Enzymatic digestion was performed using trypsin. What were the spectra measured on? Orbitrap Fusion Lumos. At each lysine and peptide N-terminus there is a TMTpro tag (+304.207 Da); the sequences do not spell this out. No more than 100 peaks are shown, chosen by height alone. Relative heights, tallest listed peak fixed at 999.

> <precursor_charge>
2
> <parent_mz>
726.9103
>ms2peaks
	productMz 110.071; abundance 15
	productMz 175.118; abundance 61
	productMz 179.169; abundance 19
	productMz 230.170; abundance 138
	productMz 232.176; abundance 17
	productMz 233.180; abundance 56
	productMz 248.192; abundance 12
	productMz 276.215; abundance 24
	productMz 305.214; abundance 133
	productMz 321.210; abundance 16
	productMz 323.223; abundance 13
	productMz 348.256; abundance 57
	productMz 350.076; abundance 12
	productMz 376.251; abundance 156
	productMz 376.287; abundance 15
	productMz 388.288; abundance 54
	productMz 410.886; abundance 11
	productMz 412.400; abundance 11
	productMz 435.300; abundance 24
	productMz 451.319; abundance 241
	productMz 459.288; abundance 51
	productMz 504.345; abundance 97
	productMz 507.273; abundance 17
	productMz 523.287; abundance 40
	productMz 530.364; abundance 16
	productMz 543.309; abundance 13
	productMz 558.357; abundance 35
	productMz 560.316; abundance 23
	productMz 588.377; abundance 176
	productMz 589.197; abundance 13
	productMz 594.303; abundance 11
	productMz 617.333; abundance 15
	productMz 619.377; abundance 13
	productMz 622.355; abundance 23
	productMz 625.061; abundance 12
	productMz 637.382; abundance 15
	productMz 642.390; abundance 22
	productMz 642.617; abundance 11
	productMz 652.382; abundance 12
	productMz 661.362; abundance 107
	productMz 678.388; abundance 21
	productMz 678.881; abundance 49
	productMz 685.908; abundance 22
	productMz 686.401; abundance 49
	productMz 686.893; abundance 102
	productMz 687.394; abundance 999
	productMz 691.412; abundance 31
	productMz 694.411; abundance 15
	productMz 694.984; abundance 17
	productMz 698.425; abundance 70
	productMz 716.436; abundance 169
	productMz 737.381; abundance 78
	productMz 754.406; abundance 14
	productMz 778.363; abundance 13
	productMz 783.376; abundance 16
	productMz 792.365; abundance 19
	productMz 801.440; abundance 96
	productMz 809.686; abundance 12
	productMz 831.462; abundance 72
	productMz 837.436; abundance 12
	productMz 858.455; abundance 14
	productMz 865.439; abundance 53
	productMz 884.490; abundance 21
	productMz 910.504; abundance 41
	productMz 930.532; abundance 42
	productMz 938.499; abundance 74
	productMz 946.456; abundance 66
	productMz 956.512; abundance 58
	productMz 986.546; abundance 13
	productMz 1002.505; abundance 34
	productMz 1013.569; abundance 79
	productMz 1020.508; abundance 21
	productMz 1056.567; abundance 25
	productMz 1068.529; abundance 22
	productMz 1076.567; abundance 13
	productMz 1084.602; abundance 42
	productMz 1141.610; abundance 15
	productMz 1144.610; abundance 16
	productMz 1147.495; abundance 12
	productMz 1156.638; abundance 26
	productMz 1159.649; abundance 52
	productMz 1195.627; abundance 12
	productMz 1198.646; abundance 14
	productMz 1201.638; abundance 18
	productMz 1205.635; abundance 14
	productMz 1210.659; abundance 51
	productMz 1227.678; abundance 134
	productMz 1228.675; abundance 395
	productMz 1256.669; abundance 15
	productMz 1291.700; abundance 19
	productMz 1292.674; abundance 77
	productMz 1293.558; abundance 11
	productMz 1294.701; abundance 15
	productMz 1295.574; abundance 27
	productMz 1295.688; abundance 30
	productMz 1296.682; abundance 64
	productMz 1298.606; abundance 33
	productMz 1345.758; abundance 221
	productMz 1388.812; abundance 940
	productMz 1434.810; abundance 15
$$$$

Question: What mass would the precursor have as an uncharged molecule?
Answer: 1451.806 Da, found by subtracting 1.00728 from the m/z and multiplying the difference by 2.

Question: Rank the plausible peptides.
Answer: AM[+15.9949]VDQHK
Assignment confidence: confident

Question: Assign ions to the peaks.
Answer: 451.319 (y1+); 588.377 (y2+); 716.436 (y3+); 376.251 (b1+); 305.214 (tag ion); 801.440 (b5-CH4SO+); 1013.569 (y6-CH4SO+); 737.381 (b4+); 938.499 (b6-CH4SO+); 831.462 (y4+); 698.425 (y3-H2O+); 348.256 (a1+); 865.439 (b5+); 459.288 (b2-CH4SO+); 930.532 (y5+); 523.287 (b2+); 558.357 (b3-CH4SO+); 1002.505 (b6+); 622.355 (b3+); 110.071 (immonium H)

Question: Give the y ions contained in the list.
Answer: y1, y2, y3, y4 and y5.

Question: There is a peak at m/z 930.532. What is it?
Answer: Ion y5+ is the peak at m/z 930.532: the last 5 residues (VDQHK), charge 1+.